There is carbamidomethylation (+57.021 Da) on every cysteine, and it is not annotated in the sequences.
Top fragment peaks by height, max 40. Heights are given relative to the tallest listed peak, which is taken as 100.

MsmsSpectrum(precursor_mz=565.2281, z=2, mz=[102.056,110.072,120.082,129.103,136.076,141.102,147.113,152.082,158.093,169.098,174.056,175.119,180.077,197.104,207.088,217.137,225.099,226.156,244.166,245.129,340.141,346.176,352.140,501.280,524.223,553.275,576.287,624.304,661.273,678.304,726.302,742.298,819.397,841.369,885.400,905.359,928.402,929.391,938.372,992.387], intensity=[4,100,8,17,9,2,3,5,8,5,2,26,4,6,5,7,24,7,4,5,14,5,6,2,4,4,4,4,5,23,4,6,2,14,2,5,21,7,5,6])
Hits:
#1 HSYPM(ox)CYR (confidence 99%)
Modified residues: oxidation on M5; Formula: C48H68N14O14S2; Precursor error: -5.7 ppm; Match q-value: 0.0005; Source protein: Isoleucine--tRNA ligase, cytoplasmic (NCU03575, Q1K4T0); Species: Neurospora crassa; Measured neutral mass: 1128.442 Da; Residues whose order the peaks leave open: P4-Y7
Peak assignments: immonium H (110.072), immonium Y (136.076), y1-NH3 (158.093), y1 (175.119), a2 (197.104), b2-H2O (207.088), b2 (225.099), y5-CH4SO (678.304), y5 (742.298), y6 (905.359), y7 (992.387)

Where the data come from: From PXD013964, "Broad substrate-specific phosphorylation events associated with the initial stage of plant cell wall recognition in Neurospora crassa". The sample material stems from Neurospora crassa. Sample details: strain: FGSC 2489; genotype: wild type; medium: Vogel's salts, pre-grown on 2% sucrose; treatment: D-xylose; dose: 2 mM; time: 2 minute. The proteins underwent trypsin digestion. Instrument = Q Exactive.